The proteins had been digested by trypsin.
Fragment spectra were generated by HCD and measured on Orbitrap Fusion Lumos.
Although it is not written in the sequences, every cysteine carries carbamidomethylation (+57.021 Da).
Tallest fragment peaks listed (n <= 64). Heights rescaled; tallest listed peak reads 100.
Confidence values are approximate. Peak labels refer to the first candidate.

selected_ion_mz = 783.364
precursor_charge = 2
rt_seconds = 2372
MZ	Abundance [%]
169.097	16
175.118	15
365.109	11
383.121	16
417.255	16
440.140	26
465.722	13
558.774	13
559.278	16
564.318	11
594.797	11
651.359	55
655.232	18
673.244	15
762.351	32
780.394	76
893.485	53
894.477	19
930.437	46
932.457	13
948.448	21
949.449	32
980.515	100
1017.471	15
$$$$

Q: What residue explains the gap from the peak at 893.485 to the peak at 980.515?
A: Measured gap 87.030 versus residue mass 87.032: a match to serine (S).

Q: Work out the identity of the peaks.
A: {"175.118": "y1 +R", "417.255": "y2 +K(+114.04)", "564.318": "y3 +F", "651.359": "y4 +S", "780.394": "y5 +E", "893.485": "y6 +L", "980.515": "y7 +S", "673.244": "b7", "383.121": "b4-H2O", "440.140": "b5-H2O", "655.232": "b7-H2O"}

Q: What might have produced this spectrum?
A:
* (-17.03)-QDSSGQSLESFK(+114.04)R, probability 0.99

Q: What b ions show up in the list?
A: b7.

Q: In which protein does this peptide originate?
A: Myosin-binding protein C, fast-type (Mybpc2, Q5XKE0), residues 154 to 166.

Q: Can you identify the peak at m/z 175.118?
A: The peak at m/z 175.118 belongs to y1, i.e. the last residue (R), charge 1+.

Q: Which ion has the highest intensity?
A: The m/z 980.515 peak is y7, meaning the last 7 residues (SLESFKR), charge 1+.